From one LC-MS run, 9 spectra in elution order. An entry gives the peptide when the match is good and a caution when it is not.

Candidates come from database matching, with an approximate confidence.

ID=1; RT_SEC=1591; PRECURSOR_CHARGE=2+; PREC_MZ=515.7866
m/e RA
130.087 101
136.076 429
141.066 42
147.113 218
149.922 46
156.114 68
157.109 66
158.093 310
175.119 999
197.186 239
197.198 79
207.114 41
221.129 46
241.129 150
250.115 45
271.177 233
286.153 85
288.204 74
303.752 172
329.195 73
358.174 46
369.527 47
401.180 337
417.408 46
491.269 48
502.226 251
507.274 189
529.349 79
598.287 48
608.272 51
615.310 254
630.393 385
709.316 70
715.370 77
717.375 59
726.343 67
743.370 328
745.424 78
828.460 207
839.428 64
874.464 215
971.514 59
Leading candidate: REDTIQLR - 99%
Share of listed intensity explained: 62%; Backbone bonds with an ion: 7 of 7; Protein's organism: Equus caballus
Ion assignments: 175.119 = y1, 630.393 = y5, 401.180 = b3, 743.370 = b6, 158.093 = y1-NH3, 615.310 = b5, 502.226 = b4, 271.177 = y2-NH3, 874.464 = y7, 507.274 = precursor-NH3 2+, 286.153 = b2, 529.349 = y4, 745.424 = y6, 288.204 = y2, 726.343 = b6-NH3, 157.109 = y1-H2O, 839.428 = b7-NH3, 598.287 = b5-NH3

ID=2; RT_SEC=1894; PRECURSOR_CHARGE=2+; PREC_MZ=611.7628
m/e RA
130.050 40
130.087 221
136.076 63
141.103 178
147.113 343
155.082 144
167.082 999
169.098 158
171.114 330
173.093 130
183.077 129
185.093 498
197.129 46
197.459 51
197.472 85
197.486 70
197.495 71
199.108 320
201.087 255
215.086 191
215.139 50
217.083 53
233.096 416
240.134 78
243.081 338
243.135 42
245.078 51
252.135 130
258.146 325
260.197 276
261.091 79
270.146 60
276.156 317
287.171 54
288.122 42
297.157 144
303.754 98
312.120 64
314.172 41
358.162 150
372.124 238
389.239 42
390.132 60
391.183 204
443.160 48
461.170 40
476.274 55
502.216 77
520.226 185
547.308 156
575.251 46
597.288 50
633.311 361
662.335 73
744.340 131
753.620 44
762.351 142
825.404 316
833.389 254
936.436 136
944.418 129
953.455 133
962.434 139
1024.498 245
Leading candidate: EMEAELEDEK - 99%
Share of listed intensity explained: 41%; Backbone bonds with an ion: 8 of 9; Protein's organism: Equus caballus
Ion assignments: 233.096 = a2, 633.311 = y5, 147.113 = y1, 243.081 = b2-H2O, 258.146 = y2-H2O, 276.156 = y2, 833.389 = y7, 372.124 = b3-H2O, 130.087 = y1-NH3, 391.183 = y3, 520.226 = y4, 358.162 = internal LED, 762.351 = y6, 962.434 = y8, 744.340 = y6-H2O, 944.418 = y8-H2O, 261.091 = b2, 502.216 = y4-H2O, 390.132 = b3, 443.160 = b4-H2O, 314.172 = internal AEL, 461.170 = b4
Probable co-eluting peptide: TPAQYDASELK [z=2] - 199.108 = b2, 260.197 = y2, 270.146 = b3, 389.239 = y3, 476.274 = y4, 547.308 = y5, 662.335 = y6, 825.404 = y7, 953.455 = y8, 1024.498 = y9

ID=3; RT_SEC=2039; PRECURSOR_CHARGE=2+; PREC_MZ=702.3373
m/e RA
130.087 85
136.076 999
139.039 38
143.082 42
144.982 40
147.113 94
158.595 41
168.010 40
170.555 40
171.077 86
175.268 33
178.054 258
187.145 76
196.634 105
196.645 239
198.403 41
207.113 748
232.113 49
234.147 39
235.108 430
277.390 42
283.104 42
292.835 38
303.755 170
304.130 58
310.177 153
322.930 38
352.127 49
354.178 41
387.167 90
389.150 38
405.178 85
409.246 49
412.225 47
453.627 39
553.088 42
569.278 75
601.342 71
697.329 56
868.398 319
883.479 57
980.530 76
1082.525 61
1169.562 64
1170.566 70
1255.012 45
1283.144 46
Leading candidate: AYSTIGNQC[+57.0215]VYK - 99%
Share of listed intensity explained: 61%; Backbone bonds with an ion: 8 of 11; Protein's organism: Equus caballus
Ion assignments: 136.076 = imm. Y, 207.113 = a2, 235.108 = b2, 868.398 = y7, 310.177 = y2, 147.113 = y1, 130.087 = y1-NH3, 405.178 = b4-H2O, 569.278 = y4, 1170.566 = y10 13C, 1169.562 = y10, 1082.525 = y9, 304.130 = b3-H2O, 697.329 = y5, 409.246 = y3

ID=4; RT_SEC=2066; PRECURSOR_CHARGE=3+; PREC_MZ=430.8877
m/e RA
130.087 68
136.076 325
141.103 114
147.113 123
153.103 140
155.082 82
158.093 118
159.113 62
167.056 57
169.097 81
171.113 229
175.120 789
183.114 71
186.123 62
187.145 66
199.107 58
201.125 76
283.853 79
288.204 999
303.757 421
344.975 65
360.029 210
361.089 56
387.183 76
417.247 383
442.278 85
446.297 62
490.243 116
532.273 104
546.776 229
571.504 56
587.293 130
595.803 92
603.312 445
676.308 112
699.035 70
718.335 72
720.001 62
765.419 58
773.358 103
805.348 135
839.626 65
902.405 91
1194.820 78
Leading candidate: TPARFDADELR - 99%
Share of listed intensity explained: 55%; Backbone bonds with an ion: 7 of 10
Ion assignments: 288.204 = y2, 175.120 = y1, 603.312 = y5, 417.247 = y3, 171.113 = a2, 546.776 = y9 2+, 587.293 = internal PARFD, 158.093 = y1-NH3, 490.243 = internal ARFD, 141.103 = internal PA-CO, 532.273 = y4, 169.097 = internal PA, 718.335 = y6, 199.107 = b2

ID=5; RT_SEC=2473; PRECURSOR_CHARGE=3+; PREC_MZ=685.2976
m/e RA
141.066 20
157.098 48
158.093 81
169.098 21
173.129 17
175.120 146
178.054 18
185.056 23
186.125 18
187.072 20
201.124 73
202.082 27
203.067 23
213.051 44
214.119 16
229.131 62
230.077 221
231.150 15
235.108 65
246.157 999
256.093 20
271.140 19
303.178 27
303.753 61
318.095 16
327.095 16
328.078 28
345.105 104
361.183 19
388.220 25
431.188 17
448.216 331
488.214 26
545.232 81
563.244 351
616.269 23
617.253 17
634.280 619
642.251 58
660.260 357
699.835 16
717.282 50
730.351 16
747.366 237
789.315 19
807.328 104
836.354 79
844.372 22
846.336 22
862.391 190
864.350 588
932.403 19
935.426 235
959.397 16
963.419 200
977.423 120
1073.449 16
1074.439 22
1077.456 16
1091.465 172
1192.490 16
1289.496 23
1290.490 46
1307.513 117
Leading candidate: GDRSEDFGVNDDLADSDAR - 99%
Share of listed intensity explained: 91%; Backbone bonds with an ion: 14 of 18
Ion assignments: 246.157 = y2, 634.280 = y6, 864.350 = b8, 660.260 = b6, 563.244 = y5, 448.216 = y4, 747.366 = y7, 935.426 = a9, 230.077 = internal ND, 963.419 = b9, 862.391 = y8, 1091.465 = y10, 175.120 = y1, 977.423 = y9, 1307.513 = b12, 345.105 = internal NDD, 807.328 = b7, 545.232 = b5, 158.093 = y1-NH3, 836.354 = a8, 229.131 = y2-NH3, 642.251 = b6-H2O, 157.098 = internal GV, 1290.490 = b12-NH3, 202.082 = internal ND-CO, 488.214 = internal DRSE, 1289.496 = b12-H2O, 203.067 = internal DS, 185.056 = internal DS-H2O, 616.269 = y6-H2O, 1074.439 = y10-NH3, 846.336 = b8-H2O, 187.072 = internal AD, 271.140 = internal GVN, 789.315 = b7-H2O, 932.403 = y17-H2O 2+, 361.183 = y3, 186.125 = internal VN-CO, 431.188 = y4-NH3, 617.253 = y6-NH3, 214.119 = internal VN, 1192.490 = b11, 318.095 = internal DSD, 1077.456 = b10, 1073.449 = y10-H2O

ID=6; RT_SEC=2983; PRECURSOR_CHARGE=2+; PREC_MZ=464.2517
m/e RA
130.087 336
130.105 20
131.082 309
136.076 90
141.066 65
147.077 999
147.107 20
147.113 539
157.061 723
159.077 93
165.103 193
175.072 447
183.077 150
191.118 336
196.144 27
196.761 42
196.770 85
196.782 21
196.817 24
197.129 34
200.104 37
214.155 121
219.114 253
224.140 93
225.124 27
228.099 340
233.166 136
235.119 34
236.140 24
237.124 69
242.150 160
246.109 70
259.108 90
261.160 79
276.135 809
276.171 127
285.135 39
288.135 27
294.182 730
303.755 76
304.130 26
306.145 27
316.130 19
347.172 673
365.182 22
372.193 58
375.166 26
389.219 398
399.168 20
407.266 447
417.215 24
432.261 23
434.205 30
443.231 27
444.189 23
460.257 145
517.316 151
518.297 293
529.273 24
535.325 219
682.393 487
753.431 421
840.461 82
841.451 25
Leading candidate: SSAFQLFK - 99%
Share of listed intensity explained: 87%; Backbone bonds with an ion: 7 of 7; Protein's organism: Equus caballus
Ion assignments: 147.077 = a2, 276.135 = internal FQ, 294.182 = y2, 157.061 = b2-H2O, 347.172 = internal AFQ, 147.113 = y1, 682.393 = y5, 175.072 = b2, 407.266 = y3, 753.431 = y6, 389.219 = internal FQL, 228.099 = b3-H2O, 191.118 = internal AF-CO, 130.087 = y1-NH3, 131.082 = internal SA-CO, 518.297 = y4-NH3, 219.114 = internal AF, 535.325 = y4, 242.150 = internal QL, 517.316 = y4-H2O, 460.257 = internal AFQL, 233.166 = internal LF-CO, 276.171 = y2-H2O, 214.155 = internal QL-CO, 159.077 = internal SA, 840.461 = y7, 261.160 = internal LF, 246.109 = b3, 141.066 = internal SA-H2O, 434.205 = internal SAFQ, 288.135 = internal SAF-H2O, 306.145 = internal SAF, 375.166 = b4-H2O

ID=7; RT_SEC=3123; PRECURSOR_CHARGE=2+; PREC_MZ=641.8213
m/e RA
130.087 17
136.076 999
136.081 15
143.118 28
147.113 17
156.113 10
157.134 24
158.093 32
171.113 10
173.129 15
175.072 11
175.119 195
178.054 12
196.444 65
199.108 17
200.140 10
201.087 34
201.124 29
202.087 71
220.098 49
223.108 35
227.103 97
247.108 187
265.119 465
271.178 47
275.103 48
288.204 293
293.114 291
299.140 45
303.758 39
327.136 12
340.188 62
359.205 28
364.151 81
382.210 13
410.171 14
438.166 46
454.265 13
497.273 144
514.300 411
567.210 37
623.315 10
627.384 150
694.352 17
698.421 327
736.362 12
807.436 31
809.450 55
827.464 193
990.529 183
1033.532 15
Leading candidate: EYYEALPELR - 99%
Share of listed intensity explained: 84%; Backbone bonds with an ion: 7 of 9; Protein's organism: Equus caballus
Ion assignments: 136.076 = imm. Y, 265.119 = a2, 514.300 = y4, 698.421 = y6, 288.204 = y2, 293.114 = b2, 175.119 = y1, 827.464 = y7, 990.529 = y8, 627.384 = y5, 497.273 = y4-NH3, 227.103 = internal PE, 364.151 = internal YEA, 340.188 = internal LPE, 809.450 = y7-H2O, 275.103 = b2-H2O, 271.178 = y2-NH3, 438.166 = b3-H2O, 299.140 = internal YY-CO, 567.210 = b4-H2O, 201.087 = internal EA, 158.093 = y1-NH3, 199.108 = internal PE-CO, 327.136 = internal YY

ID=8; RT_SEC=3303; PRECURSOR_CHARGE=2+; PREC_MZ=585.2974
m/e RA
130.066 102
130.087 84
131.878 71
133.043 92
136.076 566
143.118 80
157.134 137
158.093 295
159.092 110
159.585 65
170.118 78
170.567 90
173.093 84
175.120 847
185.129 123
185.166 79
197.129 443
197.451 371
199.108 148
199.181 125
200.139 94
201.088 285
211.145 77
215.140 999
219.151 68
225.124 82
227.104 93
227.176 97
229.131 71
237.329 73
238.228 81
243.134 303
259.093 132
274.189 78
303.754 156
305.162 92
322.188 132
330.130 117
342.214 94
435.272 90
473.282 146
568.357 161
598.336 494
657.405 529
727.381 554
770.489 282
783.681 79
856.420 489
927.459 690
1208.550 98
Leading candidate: ELAEEYLFR - 99%
Share of listed intensity explained: 61%; Backbone bonds with an ion: 7 of 8
Ion assignments: 215.140 = a2, 175.120 = y1, 927.459 = y7, 136.076 = imm. Y, 727.381 = y5, 598.336 = y4, 856.420 = y6, 243.134 = b2, 158.093 = y1-NH3, 201.088 = internal AE, 157.134 = internal LA-CO, 259.093 = internal EE, 322.188 = y2, 185.129 = internal LA, 330.130 = internal AEE, 305.162 = y2-NH3, 435.272 = y3, 173.093 = internal AE-CO, 225.124 = b2-H2O

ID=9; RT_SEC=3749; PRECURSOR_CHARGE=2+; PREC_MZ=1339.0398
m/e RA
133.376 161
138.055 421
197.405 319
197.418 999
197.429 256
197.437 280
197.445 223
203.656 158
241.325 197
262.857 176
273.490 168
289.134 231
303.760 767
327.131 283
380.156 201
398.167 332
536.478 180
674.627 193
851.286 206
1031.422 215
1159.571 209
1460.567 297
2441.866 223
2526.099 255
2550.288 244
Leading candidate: [-17.0265]-QQSAC[+57.0215]KETDWPFC[+57.0215]SDEDWNYK - 60%
Ion assignments: 398.167 = b4, 1460.567 = y11, 327.131 = b3, 1031.422 = b9, 380.156 = b4-H2O

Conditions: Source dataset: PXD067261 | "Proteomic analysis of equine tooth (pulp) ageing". The material is from Equus caballus. Conditions of this sample: material: dental pulp of cheek tooth; extract: guanidine hydrochloride extract. Digest: trypsin. MS used: Q Exactive HF.